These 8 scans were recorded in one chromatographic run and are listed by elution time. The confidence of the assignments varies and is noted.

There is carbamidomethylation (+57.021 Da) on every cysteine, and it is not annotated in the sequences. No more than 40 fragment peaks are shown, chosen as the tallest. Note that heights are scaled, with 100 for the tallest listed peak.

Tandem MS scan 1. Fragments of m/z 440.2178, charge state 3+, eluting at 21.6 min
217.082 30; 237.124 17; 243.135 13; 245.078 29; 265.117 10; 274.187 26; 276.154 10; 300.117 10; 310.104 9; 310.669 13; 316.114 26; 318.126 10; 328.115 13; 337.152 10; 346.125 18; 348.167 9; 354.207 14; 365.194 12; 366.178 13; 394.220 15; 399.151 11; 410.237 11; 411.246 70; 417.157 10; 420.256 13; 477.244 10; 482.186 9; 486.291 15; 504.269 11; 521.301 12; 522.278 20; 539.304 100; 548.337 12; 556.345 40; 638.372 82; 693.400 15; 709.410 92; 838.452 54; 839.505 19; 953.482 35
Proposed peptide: YTTDEAVQHVR
Confidence: 0.99
Explained peaks: 539.304 is y4, 709.410 is y6, 638.372 is y5, 411.246 is y3, 838.452 is y7, 953.482 is y8, 217.082 is TD internal, 245.078 is DE internal, 316.114 is DEA internal, 274.187 is y2, 522.278 is y4-17, 346.125 is TDE internal, 237.124 is a2, 394.220 is y3-17, 328.115 is TDE-18 internal, 365.194 is VQH internal, 477.244 is y8^2, 265.117 is b2

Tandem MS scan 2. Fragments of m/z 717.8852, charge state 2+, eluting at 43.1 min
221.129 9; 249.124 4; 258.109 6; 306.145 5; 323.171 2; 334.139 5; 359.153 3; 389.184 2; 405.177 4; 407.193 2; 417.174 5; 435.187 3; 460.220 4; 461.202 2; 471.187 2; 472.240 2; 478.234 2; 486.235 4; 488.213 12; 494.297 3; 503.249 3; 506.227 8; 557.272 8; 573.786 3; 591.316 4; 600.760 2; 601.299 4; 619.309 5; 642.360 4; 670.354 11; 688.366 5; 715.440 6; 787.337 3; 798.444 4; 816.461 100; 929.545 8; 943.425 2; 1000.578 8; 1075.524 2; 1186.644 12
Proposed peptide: TFGEAIPPQYAIK
Confidence: 0.99
Explained peaks: 816.461 is y7, 488.213 is b5-18, 1186.644 is y11, 670.354 is PPQYAI internal, 221.129 is a2, 506.227 is b5, 557.272 is PPQYA internal, 929.545 is y8, 1000.578 is y9, 258.109 is GEA internal, 334.139 is FGE internal, 306.145 is b3, 619.309 is b6, 417.174 is b4-18, 460.220 is PQYA internal, 405.177 is FGEA internal, 249.124 is b2, 591.316 is a6, 486.235 is PPQY internal, 601.299 is b6-18, 435.187 is b4, 494.297 is y4, 323.171 is PPQ internal, 389.184 is PQY internal, 407.193 is a4

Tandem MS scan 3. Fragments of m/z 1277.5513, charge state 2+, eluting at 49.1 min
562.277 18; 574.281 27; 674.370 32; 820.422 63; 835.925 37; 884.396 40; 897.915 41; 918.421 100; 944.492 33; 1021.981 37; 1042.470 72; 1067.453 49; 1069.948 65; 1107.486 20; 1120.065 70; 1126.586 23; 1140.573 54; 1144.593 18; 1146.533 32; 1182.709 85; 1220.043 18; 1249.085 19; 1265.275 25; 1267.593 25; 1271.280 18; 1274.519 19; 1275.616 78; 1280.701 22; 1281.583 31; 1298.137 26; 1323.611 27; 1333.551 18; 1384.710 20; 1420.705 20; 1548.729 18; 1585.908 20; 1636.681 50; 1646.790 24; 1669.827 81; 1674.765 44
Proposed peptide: ESETVDGEVEEEGFVPSDEVESR
Confidence: 0.60
Next best: something else (0.40)
Explained peaks: 918.421 is y8, 1636.681 is b15, 1146.533 is y10-18, 1333.551 is b12

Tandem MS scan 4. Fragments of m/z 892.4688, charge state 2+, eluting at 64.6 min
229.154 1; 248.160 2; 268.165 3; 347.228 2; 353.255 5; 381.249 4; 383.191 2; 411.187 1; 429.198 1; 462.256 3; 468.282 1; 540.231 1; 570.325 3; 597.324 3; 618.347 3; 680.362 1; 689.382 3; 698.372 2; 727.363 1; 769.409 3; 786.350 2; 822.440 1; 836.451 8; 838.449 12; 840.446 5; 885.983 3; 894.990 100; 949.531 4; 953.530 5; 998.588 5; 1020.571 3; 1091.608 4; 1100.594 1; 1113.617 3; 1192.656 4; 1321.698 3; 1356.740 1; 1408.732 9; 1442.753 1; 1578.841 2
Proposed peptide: EEGIELDPELQSILAK
Confidence: 0.60
Next best: something else (0.40)
Explained peaks: 998.588 is y9, 1113.617 is y10, 786.350 is b7, 540.231 is b5-18, 411.187 is b4-18, 429.198 is b4

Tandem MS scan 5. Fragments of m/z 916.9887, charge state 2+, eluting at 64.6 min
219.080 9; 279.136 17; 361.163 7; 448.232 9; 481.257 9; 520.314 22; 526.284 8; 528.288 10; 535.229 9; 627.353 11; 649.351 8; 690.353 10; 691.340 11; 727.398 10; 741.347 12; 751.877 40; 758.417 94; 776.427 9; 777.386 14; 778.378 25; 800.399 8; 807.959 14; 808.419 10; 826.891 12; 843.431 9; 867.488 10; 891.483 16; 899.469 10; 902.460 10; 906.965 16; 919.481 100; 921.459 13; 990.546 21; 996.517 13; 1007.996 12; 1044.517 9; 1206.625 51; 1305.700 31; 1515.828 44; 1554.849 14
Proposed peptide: SMVPLVTDVELEPYIK
Confidence: 0.99
Explained peaks: 758.417 is y13^2, 1206.625 is y10, 1515.828 is y13, 1305.700 is y11, 520.314 is y4, 990.546 is y8, 891.483 is y7, 807.959 is y14^2, 627.353 is b6, 528.288 is b5, 843.431 is b8, 219.080 is b2, 649.351 is y5, 526.284 is PLVTD internal

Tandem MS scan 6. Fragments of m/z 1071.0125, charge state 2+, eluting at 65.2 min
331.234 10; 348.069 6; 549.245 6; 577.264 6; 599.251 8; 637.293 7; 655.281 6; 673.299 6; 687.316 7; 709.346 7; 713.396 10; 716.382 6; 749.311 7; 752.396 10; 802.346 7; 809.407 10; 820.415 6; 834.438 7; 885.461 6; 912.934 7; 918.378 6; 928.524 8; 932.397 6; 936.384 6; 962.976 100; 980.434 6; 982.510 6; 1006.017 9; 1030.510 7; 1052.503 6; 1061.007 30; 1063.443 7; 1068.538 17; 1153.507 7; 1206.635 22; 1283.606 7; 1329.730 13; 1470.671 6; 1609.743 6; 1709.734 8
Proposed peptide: ESPGTYNWGGYNELLELAK
Confidence: 0.60
Next best: something else (0.40)
Explained peaks: 962.976 is y17^2, 1206.635 is y11, 331.234 is y3, 749.311 is b7, 918.378 is b8-17

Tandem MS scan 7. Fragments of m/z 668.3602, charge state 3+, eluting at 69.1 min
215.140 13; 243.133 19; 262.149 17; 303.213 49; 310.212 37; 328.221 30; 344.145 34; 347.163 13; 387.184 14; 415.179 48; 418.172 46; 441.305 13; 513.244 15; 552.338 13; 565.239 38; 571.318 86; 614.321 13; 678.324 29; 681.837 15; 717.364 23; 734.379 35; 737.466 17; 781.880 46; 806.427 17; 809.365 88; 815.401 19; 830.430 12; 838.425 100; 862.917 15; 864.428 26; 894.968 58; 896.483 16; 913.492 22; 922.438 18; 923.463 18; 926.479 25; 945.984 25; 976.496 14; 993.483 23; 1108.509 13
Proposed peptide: ITLLEAADHILTM(ox)FDKR
Confidence: 0.90
Explained peaks: 838.425 is y14^2, 894.968 is y15^2, 303.213 is y2, 781.880 is y13^2, 310.212 is b3-18, 328.221 is b3, 926.479 is y7, 717.364 is y12^2, 806.427 is y14-64^2, 681.837 is y11^2, 552.338 is b5-18, 441.305 is b4, 215.140 is b2
Likely co-fragmented peptide: LDDAIMLFHDF [z=2] - 344.145 is b3, 415.179 is b4, 418.172 is y3, 565.239 is y4, 678.324 is y5, 809.365 is y6, 993.483 is y8, 1108.509 is y9

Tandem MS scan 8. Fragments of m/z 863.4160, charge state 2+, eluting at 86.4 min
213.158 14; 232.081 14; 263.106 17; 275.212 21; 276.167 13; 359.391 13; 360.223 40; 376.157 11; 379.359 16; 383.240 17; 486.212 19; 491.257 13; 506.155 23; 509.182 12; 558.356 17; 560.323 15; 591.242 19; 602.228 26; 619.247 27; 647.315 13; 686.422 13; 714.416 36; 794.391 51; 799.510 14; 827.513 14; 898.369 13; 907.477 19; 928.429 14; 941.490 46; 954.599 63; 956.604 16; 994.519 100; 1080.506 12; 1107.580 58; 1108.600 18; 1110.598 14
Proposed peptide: GSMDDILSIFEELEK
Confidence: 0.90
Explained peaks: 994.519 is y8, 1107.580 is y9, 794.391 is y6, 619.247 is b6, 506.155 is b5, 591.242 is a6, 907.477 is y7, 647.315 is y5

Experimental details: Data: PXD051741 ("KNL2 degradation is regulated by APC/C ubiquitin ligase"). The sample comes from Arabidopsis thaliana. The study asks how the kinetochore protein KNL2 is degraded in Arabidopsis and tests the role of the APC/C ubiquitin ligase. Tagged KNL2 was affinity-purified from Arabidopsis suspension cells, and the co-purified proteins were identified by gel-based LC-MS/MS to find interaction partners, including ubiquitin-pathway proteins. Conditions of this sample: extract: IgG bead affinity purification, in-gel tryptic digest. Proteins were cut into peptides with trypsin. Data acquired on maXis.